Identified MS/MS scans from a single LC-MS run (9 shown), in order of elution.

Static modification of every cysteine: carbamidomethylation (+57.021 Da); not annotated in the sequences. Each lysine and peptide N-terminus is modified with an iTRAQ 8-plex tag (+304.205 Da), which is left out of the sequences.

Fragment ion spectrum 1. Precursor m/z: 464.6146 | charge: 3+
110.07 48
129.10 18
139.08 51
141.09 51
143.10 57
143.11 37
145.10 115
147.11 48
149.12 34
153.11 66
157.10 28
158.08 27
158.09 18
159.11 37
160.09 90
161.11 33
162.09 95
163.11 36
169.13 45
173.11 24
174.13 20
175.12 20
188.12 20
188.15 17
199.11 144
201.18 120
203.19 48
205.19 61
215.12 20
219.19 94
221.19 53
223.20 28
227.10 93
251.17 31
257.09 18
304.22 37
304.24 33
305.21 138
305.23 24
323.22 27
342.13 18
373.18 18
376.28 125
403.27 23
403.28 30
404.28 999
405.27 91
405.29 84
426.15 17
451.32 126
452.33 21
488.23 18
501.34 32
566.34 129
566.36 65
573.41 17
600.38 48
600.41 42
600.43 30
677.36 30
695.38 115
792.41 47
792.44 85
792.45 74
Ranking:
- VPVPEDK [99%]
Residues the ladder does not order: P2-V3
Peaks accounted for:
110.07 48 n/a
129.10 18 n/a
139.08 51 n/a
141.09 51 n/a
143.10 57 n/a
143.11 37 n/a
145.10 115 n/a
147.11 48 n/a
149.12 34 n/a
153.11 66 n/a
157.10 28 n/a
158.08 27 n/a
158.09 18 n/a
159.11 37 n/a
160.09 90 n/a
161.11 33 n/a
162.09 95 n/a
163.11 36 n/a
169.13 45 n/a
173.11 24 n/a
174.13 20 n/a
175.12 20 n/a
188.12 20 n/a
188.15 17 n/a
199.11 144 n/a
201.18 120 n/a
203.19 48 n/a
205.19 61 n/a
215.12 20 n/a
219.19 94 n/a
221.19 53 n/a
223.20 28 n/a
227.10 93 n/a
251.17 31 n/a
257.09 18 n/a
304.22 37 n/a
304.24 33 n/a
305.21 138 cleaved tag
305.23 24 n/a
323.22 27 n/a
342.13 18 int. PED
373.18 18 n/a
376.28 125 a1
403.27 23 n/a
403.28 30 n/a
404.28 999 b1
405.27 91 n/a
405.29 84 n/a
426.15 17 n/a
451.32 126 y1
452.33 21 n/a
488.23 18 n/a
501.34 32 n/a
566.34 129 y2
566.36 65 n/a
573.41 17 n/a
600.38 48 n/a
600.41 42 n/a
600.43 30 n/a
677.36 30 n/a
695.38 115 y3
792.41 47 n/a
792.44 85 y4
792.45 74 n/a

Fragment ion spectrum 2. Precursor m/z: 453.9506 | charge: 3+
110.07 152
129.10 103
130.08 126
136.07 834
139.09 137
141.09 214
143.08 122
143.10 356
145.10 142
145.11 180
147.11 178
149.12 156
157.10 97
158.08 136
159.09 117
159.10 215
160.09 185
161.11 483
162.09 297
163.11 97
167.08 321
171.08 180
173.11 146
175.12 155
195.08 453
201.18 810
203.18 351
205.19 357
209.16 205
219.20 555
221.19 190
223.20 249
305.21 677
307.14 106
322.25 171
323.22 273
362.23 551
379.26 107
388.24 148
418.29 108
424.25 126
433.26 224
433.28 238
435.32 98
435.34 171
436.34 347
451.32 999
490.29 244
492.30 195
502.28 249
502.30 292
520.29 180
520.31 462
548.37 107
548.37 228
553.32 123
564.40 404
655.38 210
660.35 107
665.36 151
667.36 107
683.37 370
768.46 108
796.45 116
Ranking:
- GASYILK [99%]
Residues the ladder does not order: none
Peaks accounted for:
110.07 152 n/a
129.10 103 n/a
130.08 126 n/a
136.07 834 imm Y
139.09 137 n/a
141.09 214 n/a
143.08 122 n/a
143.10 356 n/a
145.10 142 n/a
145.11 180 n/a
147.11 178 n/a
149.12 156 n/a
157.10 97 n/a
158.08 136 n/a
159.09 117 n/a
159.10 215 n/a
160.09 185 n/a
161.11 483 n/a
162.09 297 n/a
163.11 97 n/a
167.08 321 n/a
171.08 180 n/a
173.11 146 n/a
175.12 155 n/a
195.08 453 n/a
201.18 810 n/a
203.18 351 n/a
205.19 357 n/a
209.16 205 n/a
219.20 555 n/a
221.19 190 n/a
223.20 249 n/a
305.21 677 n/a
307.14 106 n/a
322.25 171 n/a
323.22 273 n/a
362.23 551 b1
379.26 107 n/a
388.24 148 n/a
418.29 108 n/a
424.25 126 n/a
433.26 224 b2
433.28 238 n/a
435.32 98 n/a
435.34 171 n/a
436.34 347 n/a
451.32 999 y1
490.29 244 n/a
492.30 195 a3
502.28 249 n/a
502.30 292 b3-H2O
520.29 180 n/a
520.31 462 b3
548.37 107 n/a
548.37 228 n/a
553.32 123 n/a
564.40 404 y2
655.38 210 n/a
660.35 107 n/a
665.36 151 b4-H2O
667.36 107 n/a
683.37 370 b4
768.46 108 a5
796.45 116 b5

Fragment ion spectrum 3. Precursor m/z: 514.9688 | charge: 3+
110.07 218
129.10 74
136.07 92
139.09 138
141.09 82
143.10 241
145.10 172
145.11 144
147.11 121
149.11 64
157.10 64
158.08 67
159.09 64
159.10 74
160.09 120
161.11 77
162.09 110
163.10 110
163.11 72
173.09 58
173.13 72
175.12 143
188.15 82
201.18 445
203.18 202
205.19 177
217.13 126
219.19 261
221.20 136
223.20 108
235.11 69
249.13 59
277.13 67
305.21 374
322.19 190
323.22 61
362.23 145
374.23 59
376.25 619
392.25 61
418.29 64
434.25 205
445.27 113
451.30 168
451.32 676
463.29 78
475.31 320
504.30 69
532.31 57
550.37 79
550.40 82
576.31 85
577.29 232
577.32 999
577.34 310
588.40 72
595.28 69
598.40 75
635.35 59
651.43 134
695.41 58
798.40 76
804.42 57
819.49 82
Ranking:
- GTNPFATVK [90%]
Residues the ladder does not order: P4-A6, T7-V8
Peaks accounted for:
110.07 218 n/a
129.10 74 n/a
136.07 92 n/a
139.09 138 n/a
141.09 82 n/a
143.10 241 n/a
145.10 172 n/a
145.11 144 n/a
147.11 121 n/a
149.11 64 n/a
157.10 64 n/a
158.08 67 n/a
159.09 64 n/a
159.10 74 n/a
160.09 120 n/a
161.11 77 n/a
162.09 110 n/a
163.10 110 n/a
163.11 72 n/a
173.09 58 n/a
173.13 72 n/a
175.12 143 n/a
188.15 82 n/a
201.18 445 n/a
203.18 202 n/a
205.19 177 n/a
217.13 126 n/a
219.19 261 n/a
221.20 136 n/a
223.20 108 n/a
235.11 69 n/a
249.13 59 n/a
277.13 67 n/a
305.21 374 n/a
322.19 190 n/a
323.22 61 n/a
362.23 145 b1
374.23 59 n/a
376.25 619 n/a
392.25 61 n/a
418.29 64 n/a
434.25 205 n/a
445.27 113 b2-H2O
451.30 168 n/a
451.32 676 y1
463.29 78 b2
475.31 320 n/a
504.30 69 n/a
532.31 57 y7-NH3^2+
550.37 79 n/a
550.40 82 n/a
576.31 85 n/a
577.29 232 n/a
577.32 999 b3
577.34 310 n/a
588.40 72 n/a
595.28 69 n/a
598.40 75 n/a
635.35 59 n/a
651.43 134 y3
695.41 58 n/a
798.40 76 n/a
804.42 57 b5-NH3
819.49 82 n/a

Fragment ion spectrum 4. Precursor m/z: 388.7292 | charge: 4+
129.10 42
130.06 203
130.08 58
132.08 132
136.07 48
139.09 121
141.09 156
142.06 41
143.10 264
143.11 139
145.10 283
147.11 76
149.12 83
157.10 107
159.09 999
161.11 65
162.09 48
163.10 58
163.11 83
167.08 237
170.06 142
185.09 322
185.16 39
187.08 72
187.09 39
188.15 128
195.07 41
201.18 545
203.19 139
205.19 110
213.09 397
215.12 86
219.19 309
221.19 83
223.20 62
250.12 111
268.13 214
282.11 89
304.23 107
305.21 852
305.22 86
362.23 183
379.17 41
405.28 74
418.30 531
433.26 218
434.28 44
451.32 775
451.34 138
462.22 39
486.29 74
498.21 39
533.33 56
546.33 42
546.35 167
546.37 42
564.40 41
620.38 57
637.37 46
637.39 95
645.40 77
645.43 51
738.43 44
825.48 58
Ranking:
- IPDPSTWK [99%]
Residues the ladder does not order: P2-P4
Peaks accounted for:
129.10 42 n/a
130.06 203 n/a
130.08 58 n/a
132.08 132 n/a
136.07 48 n/a
139.09 121 n/a
141.09 156 n/a
142.06 41 n/a
143.10 264 n/a
143.11 139 n/a
145.10 283 n/a
147.11 76 n/a
149.12 83 n/a
157.10 107 n/a
159.09 999 imm W
161.11 65 n/a
162.09 48 n/a
163.10 58 n/a
163.11 83 n/a
167.08 237 n/a
170.06 142 n/a
185.09 322 n/a
185.16 39 n/a
187.08 72 n/a
187.09 39 n/a
188.15 128 n/a
195.07 41 n/a
201.18 545 n/a
203.19 139 n/a
205.19 110 n/a
213.09 397 n/a
215.12 86 n/a
219.19 309 n/a
221.19 83 n/a
223.20 62 n/a
250.12 111 n/a
268.13 214 n/a
282.11 89 n/a
304.23 107 n/a
305.21 852 n/a
305.22 86 n/a
362.23 183 n/a
379.17 41 n/a
405.28 74 n/a
418.30 531 b1
433.26 218 n/a
434.28 44 n/a
451.32 775 y1
451.34 138 n/a
462.22 39 n/a
486.29 74 n/a
498.21 39 n/a
533.33 56 n/a
546.33 42 n/a
546.35 167 n/a
546.37 42 n/a
564.40 41 n/a
620.38 57 y2-NH3
637.37 46 n/a
637.39 95 y2
645.40 77 n/a
645.43 51 n/a
738.43 44 y3
825.48 58 y4

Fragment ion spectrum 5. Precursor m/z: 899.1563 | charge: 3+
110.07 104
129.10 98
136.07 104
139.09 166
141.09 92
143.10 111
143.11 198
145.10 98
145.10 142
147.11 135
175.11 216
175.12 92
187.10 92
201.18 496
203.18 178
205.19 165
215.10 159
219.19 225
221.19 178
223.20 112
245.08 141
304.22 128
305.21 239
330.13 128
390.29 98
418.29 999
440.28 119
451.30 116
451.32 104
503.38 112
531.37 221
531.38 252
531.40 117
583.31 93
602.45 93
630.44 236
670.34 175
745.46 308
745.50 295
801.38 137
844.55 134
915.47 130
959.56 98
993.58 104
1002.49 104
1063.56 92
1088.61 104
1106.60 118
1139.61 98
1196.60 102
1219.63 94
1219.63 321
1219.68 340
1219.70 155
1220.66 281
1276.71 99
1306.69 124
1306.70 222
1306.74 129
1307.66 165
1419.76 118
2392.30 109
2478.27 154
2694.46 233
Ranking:
- LLVDVDESTLSPEEQKER [99%]
Residues the ladder does not order: S8-T9, P12-K16, E17-R18
Peaks accounted for:
110.07 104 n/a
129.10 98 n/a
136.07 104 n/a
139.09 166 n/a
141.09 92 n/a
143.10 111 n/a
143.11 198 n/a
145.10 98 n/a
145.10 142 n/a
147.11 135 n/a
175.11 216 n/a
175.12 92 n/a
187.10 92 n/a
201.18 496 n/a
203.18 178 n/a
205.19 165 n/a
215.10 159 n/a
219.19 225 n/a
221.19 178 n/a
223.20 112 n/a
245.08 141 n/a
304.22 128 n/a
305.21 239 cleaved tag
330.13 128 int. DVD
390.29 98 a1
418.29 999 b1
440.28 119 n/a
451.30 116 n/a
451.32 104 n/a
503.38 112 a2
531.37 221 n/a
531.38 252 b2
531.40 117 n/a
583.31 93 n/a
602.45 93 a3
630.44 236 b3
670.34 175 n/a
745.46 308 b4
745.50 295 n/a
801.38 137 n/a
844.55 134 b5
915.47 130 n/a
959.56 98 b6
993.58 104 n/a
1002.49 104 n/a
1063.56 92 n/a
1088.61 104 b7
1106.60 118 n/a
1139.61 98 y17^2+
1196.60 102 n/a
1219.63 94 n/a
1219.63 321 n/a
1219.68 340 y7
1219.70 155 n/a
1220.66 281 n/a
1276.71 99 b9
1306.69 124 y8
1306.70 222 n/a
1306.74 129 n/a
1307.66 165 n/a
1419.76 118 y9
2392.30 109 b16
2478.27 154 n/a
2694.46 233 n/a

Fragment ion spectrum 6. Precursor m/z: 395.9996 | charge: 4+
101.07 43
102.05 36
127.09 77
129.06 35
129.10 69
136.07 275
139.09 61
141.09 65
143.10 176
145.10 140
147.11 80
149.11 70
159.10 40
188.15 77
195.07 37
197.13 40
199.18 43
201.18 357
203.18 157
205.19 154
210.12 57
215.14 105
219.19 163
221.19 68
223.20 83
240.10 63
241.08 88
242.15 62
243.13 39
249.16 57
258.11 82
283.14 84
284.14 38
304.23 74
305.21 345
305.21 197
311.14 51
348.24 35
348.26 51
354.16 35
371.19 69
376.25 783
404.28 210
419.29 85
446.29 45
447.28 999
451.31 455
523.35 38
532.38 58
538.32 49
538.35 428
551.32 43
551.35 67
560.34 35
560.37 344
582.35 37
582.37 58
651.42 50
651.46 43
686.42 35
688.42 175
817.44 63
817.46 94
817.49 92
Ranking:
- AALQELLSK [99%]
Residues the ladder does not order: none
Peaks accounted for:
101.07 43 imm Q
102.05 36 imm E
127.09 77 n/a
129.06 35 n/a
129.10 69 n/a
136.07 275 n/a
139.09 61 n/a
141.09 65 n/a
143.10 176 n/a
145.10 140 n/a
147.11 80 n/a
149.11 70 n/a
159.10 40 n/a
188.15 77 n/a
195.07 37 n/a
197.13 40 n/a
199.18 43 n/a
201.18 357 n/a
203.18 157 n/a
205.19 154 n/a
210.12 57 n/a
215.14 105 int. EL-CO
219.19 163 n/a
221.19 68 n/a
223.20 83 n/a
240.10 63 int. QE-H2O
241.08 88 n/a
242.15 62 int. LQ
243.13 39 int. EL
249.16 57 n/a
258.11 82 int. QE
283.14 84 n/a
284.14 38 n/a
304.23 74 n/a
305.21 345 cleaved tag
305.21 197 n/a
311.14 51 n/a
348.24 35 n/a
348.26 51 a1
354.16 35 n/a
371.19 69 int. LQE
376.25 783 b1
404.28 210 n/a
419.29 85 a2
446.29 45 n/a
447.28 999 b2
451.31 455 y1
523.35 38 n/a
532.38 58 n/a
538.32 49 n/a
538.35 428 y2
551.32 43 n/a
551.35 67 n/a
560.34 35 n/a
560.37 344 b3
582.35 37 n/a
582.37 58 n/a
651.42 50 y3
651.46 43 n/a
686.42 35 n/a
688.42 175 b4
817.44 63 n/a
817.46 94 b5
817.49 92 n/a

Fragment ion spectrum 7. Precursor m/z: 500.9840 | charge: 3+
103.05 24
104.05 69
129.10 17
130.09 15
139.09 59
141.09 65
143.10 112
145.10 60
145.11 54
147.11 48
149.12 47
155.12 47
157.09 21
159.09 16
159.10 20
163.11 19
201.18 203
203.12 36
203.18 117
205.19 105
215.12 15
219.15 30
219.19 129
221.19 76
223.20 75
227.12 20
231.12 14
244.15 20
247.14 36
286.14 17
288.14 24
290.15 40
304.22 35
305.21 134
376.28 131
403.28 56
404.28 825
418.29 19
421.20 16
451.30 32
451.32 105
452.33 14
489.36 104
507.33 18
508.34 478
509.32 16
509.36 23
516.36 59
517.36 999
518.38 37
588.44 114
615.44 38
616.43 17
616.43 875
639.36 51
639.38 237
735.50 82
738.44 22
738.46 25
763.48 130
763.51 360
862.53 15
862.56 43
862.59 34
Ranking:
- VLVFVMGK [99%]
Residues the ladder does not order: none
Peaks accounted for:
103.05 24 n/a
104.05 69 imm M
129.10 17 n/a
130.09 15 n/a
139.09 59 n/a
141.09 65 n/a
143.10 112 n/a
145.10 60 n/a
145.11 54 n/a
147.11 48 n/a
149.12 47 n/a
155.12 47 n/a
157.09 21 n/a
159.09 16 n/a
159.10 20 n/a
163.11 19 n/a
201.18 203 n/a
203.12 36 int. VM-CO
203.18 117 n/a
205.19 105 n/a
215.12 15 n/a
219.15 30 int. VF-CO
219.19 129 n/a
221.19 76 n/a
223.20 75 n/a
227.12 20 n/a
231.12 14 int. VM
244.15 20 n/a
247.14 36 int. VF
286.14 17 n/a
288.14 24 n/a
290.15 40 n/a
304.22 35 n/a
305.21 134 n/a
376.28 131 a1
403.28 56 n/a
404.28 825 b1
418.29 19 n/a
421.20 16 n/a
451.30 32 n/a
451.32 105 y1
452.33 14 n/a
489.36 104 a2
507.33 18 n/a
508.34 478 y2
509.32 16 n/a
509.36 23 n/a
516.36 59 n/a
517.36 999 b2
518.38 37 n/a
588.44 114 a3
615.44 38 n/a
616.43 17 n/a
616.43 875 b3
639.36 51 n/a
639.38 237 y3
735.50 82 a4
738.44 22 y4
738.46 25 n/a
763.48 130 n/a
763.51 360 b4
862.53 15 n/a
862.56 43 b5
862.59 34 n/a

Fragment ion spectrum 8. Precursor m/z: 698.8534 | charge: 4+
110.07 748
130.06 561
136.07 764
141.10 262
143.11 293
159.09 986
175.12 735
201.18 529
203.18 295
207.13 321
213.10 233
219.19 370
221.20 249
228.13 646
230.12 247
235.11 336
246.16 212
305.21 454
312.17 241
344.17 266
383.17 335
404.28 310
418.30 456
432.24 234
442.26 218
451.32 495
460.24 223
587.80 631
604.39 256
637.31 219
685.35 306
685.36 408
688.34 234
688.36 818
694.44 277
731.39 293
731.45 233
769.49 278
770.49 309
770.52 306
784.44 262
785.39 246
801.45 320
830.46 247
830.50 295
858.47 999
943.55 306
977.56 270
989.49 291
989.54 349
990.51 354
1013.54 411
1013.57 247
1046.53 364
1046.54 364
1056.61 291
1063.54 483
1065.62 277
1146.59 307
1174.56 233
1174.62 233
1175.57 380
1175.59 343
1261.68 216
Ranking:
- HQDVFDQPALNSFMGLGQAAWR [99%]
Residues the ladder does not order: Q2-D3, F5-D6, P8-N11, S12-F13, G17-A19, A20-W21
Peaks accounted for:
110.07 748 imm H
130.06 561 n/a
136.07 764 n/a
141.10 262 n/a
143.11 293 n/a
159.09 986 imm W
175.12 735 y1
201.18 529 n/a
203.18 295 n/a
207.13 321 n/a
213.10 233 n/a
219.19 370 n/a
221.20 249 n/a
228.13 646 int. GLG
230.12 247 n/a
235.11 336 n/a
246.16 212 n/a
305.21 454 n/a
312.17 241 n/a
344.17 266 y2-NH3
383.17 335 n/a
404.28 310 n/a
418.30 456 n/a
432.24 234 y3
442.26 218 b1
451.32 495 n/a
460.24 223 n/a
587.80 631 b7^2+
604.39 256 n/a
637.31 219 n/a
685.35 306 n/a
685.36 408 b3
688.34 234 y6
688.36 818 n/a
694.44 277 n/a
731.39 293 n/a
731.45 233 n/a
769.49 278 n/a
770.49 309 n/a
770.52 306 n/a
784.44 262 b4
785.39 246 b11^2+
801.45 320 y7
830.46 247 n/a
830.50 295 n/a
858.47 999 y8
943.55 306 n/a
977.56 270 n/a
989.49 291 y9
989.54 349 n/a
990.51 354 n/a
1013.54 411 n/a
1013.57 247 n/a
1046.53 364 b6
1046.54 364 n/a
1056.61 291 n/a
1063.54 483 n/a
1065.62 277 n/a
1146.59 307 a7
1174.56 233 b7
1174.62 233 n/a
1175.57 380 n/a
1175.59 343 n/a
1261.68 216 n/a

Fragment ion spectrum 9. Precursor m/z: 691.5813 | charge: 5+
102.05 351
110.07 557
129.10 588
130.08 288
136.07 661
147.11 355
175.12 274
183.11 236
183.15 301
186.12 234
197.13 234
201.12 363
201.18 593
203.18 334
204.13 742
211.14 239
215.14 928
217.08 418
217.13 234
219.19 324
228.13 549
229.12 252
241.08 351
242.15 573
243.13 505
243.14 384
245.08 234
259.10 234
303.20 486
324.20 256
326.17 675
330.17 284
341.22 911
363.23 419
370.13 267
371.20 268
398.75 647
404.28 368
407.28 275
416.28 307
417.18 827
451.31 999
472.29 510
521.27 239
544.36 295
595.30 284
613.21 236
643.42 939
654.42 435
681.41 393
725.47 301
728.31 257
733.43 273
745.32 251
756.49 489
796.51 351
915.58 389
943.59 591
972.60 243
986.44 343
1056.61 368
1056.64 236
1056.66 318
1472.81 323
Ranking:
- VLHAAFIPFGDITDIQIPLDYETEK [90%]
Residues the ladder does not order: L2-H3, P8-D11, I12-E22, T23-E24
Peaks accounted for:
102.05 351 imm E
110.07 557 imm H
129.10 588 n/a
130.08 288 n/a
136.07 661 imm Y
147.11 355 n/a
175.12 274 n/a
183.11 236 n/a
183.15 301 n/a
186.12 234 n/a
197.13 234 n/a
201.12 363 n/a
201.18 593 n/a
203.18 334 n/a
204.13 742 n/a
211.14 239 n/a
215.14 928 n/a
217.08 418 n/a
217.13 234 n/a
219.19 324 n/a
228.13 549 n/a
229.12 252 n/a
241.08 351 n/a
242.15 573 n/a
243.13 505 n/a
243.14 384 n/a
245.08 234 n/a
259.10 234 n/a
303.20 486 n/a
324.20 256 n/a
326.17 675 int. PLD
330.17 284 n/a
341.22 911 n/a
363.23 419 b4^2+
370.13 267 n/a
371.20 268 n/a
398.75 647 b5^2+
404.28 368 b1
407.28 275 n/a
416.28 307 n/a
417.18 827 int. PFGD
451.31 999 y1
472.29 510 b6^2+
521.27 239 n/a
544.36 295 n/a
595.30 284 n/a
613.21 236 n/a
643.42 939 n/a
654.42 435 b3
681.41 393 y3
725.47 301 b4
728.31 257 n/a
733.43 273 n/a
745.32 251 n/a
756.49 489 n/a
796.51 351 b5
915.58 389 n/a
943.59 591 n/a
972.60 243 n/a
986.44 343 n/a
1056.61 368 n/a
1056.64 236 n/a
1056.66 318 b7
1472.81 323 b11

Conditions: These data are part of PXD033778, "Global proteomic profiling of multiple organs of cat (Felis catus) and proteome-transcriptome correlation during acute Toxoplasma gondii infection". Species of origin: Felis catus. Conditions of this sample: time: 7 days post-infection. Digestion: trypsin. Instrument of acquisition: TripleTOF 5600.